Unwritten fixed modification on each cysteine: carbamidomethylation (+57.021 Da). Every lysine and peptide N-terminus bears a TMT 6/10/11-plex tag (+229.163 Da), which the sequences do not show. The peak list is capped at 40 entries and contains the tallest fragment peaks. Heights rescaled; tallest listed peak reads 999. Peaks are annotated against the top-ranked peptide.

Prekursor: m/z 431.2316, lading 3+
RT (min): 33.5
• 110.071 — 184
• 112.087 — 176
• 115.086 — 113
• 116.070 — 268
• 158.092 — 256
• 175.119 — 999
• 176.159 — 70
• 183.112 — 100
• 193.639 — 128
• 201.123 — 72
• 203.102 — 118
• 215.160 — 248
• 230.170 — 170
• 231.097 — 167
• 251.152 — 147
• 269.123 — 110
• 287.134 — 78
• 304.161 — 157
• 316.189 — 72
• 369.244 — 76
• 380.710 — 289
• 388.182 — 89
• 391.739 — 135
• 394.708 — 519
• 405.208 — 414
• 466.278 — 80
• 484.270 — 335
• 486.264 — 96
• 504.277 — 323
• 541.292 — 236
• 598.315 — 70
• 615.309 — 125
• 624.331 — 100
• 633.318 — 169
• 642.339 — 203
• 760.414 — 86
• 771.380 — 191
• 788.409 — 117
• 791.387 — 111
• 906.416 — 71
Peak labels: 175.119 y1 | 304.161 y2 | 405.208 y3 | 504.277 y4 | 633.318 y5 | 791.387 y7 | 906.416 y8 | 193.639 b1++ | 251.152 b2++ | 788.409 b5 | 394.708 b5++ | 158.092 y1-NH3 | 287.134 y2-NH3 | 388.182 y3-NH3 | 486.264 y4-H2O | 615.309 y5-H2O | 484.270 b2-NH3 | 541.292 b3-NH3 | 642.339 b4-NH3 | 771.380 b5-NH3 | 760.414 a5 | 183.112 internal-VT-H2O | 201.123 internal-VT | 203.102 internal-TE-CO | 231.097 internal-TE | 112.087 immonium R-NH3 | 230.170 tag ion
Peptide: RDGTEVTER [confident]
Mods: only the fixed ones
Elemental formula: C49[13C]4H91N16[15N]O20
Monoisotopic mass: 1290.6731 Da
Share of listed intensity explained: 76%
Bonds covered: 7 of 8
Organism: Homo sapiens
Measured neutral mass: 1290.673 Da
Order not shown by the fragments: G3-T4

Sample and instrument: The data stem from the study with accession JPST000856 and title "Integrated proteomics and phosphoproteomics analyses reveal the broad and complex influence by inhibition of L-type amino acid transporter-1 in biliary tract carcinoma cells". Origin (species): Homo sapiens. Recorded for this sample: strain: KKU-213; material: biliary tract cancer cells; extract: whole proteome. The peptides come from proteins digested with trypsin. Acquisition was done on Q Exactive.